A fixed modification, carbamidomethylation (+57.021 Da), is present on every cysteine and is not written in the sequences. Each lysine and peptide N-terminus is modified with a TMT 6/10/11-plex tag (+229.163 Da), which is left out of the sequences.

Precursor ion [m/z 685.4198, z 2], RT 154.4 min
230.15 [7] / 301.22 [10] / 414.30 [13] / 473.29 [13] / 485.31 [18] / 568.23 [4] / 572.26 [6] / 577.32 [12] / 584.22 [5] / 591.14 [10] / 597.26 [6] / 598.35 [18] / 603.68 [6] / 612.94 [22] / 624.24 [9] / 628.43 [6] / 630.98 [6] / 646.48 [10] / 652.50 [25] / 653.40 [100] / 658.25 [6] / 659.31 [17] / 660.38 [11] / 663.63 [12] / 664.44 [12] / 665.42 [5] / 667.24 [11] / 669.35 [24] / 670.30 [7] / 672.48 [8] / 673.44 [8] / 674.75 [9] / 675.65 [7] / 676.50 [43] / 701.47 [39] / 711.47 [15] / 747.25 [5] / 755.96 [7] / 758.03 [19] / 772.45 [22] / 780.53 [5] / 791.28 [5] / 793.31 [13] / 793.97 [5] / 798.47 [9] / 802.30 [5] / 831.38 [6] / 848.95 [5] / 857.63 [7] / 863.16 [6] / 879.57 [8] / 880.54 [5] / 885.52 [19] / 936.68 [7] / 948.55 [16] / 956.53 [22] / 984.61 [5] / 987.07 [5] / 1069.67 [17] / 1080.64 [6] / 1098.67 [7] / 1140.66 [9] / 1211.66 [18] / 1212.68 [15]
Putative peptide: ALALISVSNPR (99%)
Theoretical neutral mass: 1368.8292 Da
Intensity explained: 34%
Backbone bonds with an ion: 9 of 10
Protein: 26S proteasome non-ATPase regulatory subunit 2 (Psmd2, Q4FZT9)
Location: 693-703
Species: Rattus norvegicus
Cleavage: one end was not made by the enzyme
Stretches of unproven order: P10-R11
Annotation: 473.29 [y_4+], 572.26 [y_5+], 659.31 [y_6+], 772.45 [y_7+], 885.52 [y_8+], 956.53 [y_9+], 1069.67 [y_10+], 301.22 [b_1+], 414.30 [b_2+], 485.31 [b_3+], 598.35 [b_4+], 711.47 [b_5+], 798.47 [b_6+], 984.61 [b_8+], 1098.67 [b_9+], 780.53 [b_6-H2O+], 879.57 [b_7-H2O+], 1080.64 [b_9-H2O+], 676.50 [precursor-H2O++], 880.54 [b_7-H2O+ M+1]

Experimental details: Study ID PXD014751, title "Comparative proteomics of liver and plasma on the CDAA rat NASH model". Species sampled: Rattus norvegicus. Conditions of this sample: strain: Han Wistar (RjHan:WI); time: 12 weeks on diet; diet: CDAA and CSAA animals mixed in one TMT plex. Digestion was done with trypsin. For these measurements the instrument was Orbitrap Fusion Lumos and fragmentation was done by CID. Fragment masses are of low resolution, good to about 0.5 m/z.